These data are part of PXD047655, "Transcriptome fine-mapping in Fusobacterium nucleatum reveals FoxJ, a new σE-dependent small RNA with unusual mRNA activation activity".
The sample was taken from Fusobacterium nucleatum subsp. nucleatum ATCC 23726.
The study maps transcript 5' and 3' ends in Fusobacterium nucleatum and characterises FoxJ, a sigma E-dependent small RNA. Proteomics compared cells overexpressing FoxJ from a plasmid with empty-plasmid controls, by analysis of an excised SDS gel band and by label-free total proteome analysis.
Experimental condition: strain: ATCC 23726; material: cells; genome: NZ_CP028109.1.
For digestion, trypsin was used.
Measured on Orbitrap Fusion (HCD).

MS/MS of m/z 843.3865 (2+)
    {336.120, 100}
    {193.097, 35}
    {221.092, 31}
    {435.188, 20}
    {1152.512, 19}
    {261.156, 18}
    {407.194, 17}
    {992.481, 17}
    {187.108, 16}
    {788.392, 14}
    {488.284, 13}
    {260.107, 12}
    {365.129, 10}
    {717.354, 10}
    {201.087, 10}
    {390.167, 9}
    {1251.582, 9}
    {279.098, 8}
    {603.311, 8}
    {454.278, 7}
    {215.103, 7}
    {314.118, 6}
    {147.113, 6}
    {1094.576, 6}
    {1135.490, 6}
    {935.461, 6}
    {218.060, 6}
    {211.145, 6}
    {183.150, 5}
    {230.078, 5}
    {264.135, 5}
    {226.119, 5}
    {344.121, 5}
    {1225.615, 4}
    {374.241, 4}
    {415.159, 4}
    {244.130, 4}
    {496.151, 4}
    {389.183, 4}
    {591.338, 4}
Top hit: GYDVVC(+57.02)GFANDNINK
P(correct): 99%
PTMs: carbamidomethylation on C6 | Calculated monoisotopic mass: 1684.7515 Da | Cleavages seen: 13 of 14 | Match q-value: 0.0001 | Observed mass: 1684.758 Da | Order not fixed by the main ion series: G1-Y2
Marked peaks:
147.113  y1
261.156  y2
374.241  y3
488.284  y4
603.311  y5
717.354  y6
788.392  y7
935.461  y8
992.481  y9
1152.512  y10
1251.582  y11
221.092  b2
336.120  b3
435.188  b4
244.130  y2-NH3
1135.490  y10-NH3
193.097  a2
407.194  a4
187.108  int. DV-CO
215.103  int. DV
218.060  int. C(+57.02)G
230.078  int. ND
260.107  int. VC(+57.02)
279.098  int. YD
344.121  int. NDN
365.129  int. C(+57.02)GF
415.159  int. ANDN